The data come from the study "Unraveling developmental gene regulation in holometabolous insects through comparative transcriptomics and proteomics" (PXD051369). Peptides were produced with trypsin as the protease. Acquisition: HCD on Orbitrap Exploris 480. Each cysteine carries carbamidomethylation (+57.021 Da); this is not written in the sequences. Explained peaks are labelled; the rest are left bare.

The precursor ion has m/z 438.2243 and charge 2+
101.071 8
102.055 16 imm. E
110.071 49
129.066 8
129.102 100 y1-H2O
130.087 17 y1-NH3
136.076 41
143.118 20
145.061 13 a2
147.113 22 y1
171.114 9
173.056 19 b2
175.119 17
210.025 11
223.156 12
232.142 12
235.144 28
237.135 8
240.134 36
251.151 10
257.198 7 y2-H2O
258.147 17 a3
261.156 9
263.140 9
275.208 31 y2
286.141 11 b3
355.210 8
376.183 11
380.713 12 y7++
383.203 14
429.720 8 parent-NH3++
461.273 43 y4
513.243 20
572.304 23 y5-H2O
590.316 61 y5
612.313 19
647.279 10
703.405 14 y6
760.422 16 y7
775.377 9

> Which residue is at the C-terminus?
Lysine, written K.

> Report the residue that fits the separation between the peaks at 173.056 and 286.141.
The match is leucine or isoleucine (L/I): gap 113.085, residue mass 113.084.

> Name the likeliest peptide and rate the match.
N[+0.9840]GLEGEKK
ID confidence: 0.90